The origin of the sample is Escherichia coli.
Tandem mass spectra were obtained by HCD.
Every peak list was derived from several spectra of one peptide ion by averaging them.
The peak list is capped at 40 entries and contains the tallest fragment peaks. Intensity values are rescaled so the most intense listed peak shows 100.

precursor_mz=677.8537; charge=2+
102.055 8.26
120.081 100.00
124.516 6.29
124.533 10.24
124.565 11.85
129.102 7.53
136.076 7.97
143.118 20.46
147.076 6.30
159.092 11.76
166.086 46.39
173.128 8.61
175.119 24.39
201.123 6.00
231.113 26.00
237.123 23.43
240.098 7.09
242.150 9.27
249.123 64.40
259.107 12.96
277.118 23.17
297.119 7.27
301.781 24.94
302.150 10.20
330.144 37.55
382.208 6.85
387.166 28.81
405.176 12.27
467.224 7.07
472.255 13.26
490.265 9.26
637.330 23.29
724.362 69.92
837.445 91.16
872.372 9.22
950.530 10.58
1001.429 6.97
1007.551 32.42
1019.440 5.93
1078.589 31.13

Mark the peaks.
y1 (175.119), y3 (467.224), y5 (637.330), y6 (724.362), y7 (837.445), y8 (950.530), y9 (1007.551), y10 (1078.589), b2 (277.118), b4 (405.176), b2-H2O (259.107), b3-H2O (330.144), b4-H2O (387.166), a1 (102.055), a2 (249.123), int IS-CO (173.128), int IS (201.123), int AGI (242.150), imm. F (120.081), imm. Y (136.076)

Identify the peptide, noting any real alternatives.
* EFAGIISGLYER | 99%

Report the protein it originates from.
2-isopropylmalate synthase (leuA, P09151), residues 179 to 190.

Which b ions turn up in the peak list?
b2 and b4.

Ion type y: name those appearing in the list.
y1, y3, y5, y6, y7, y8, y9 and y10.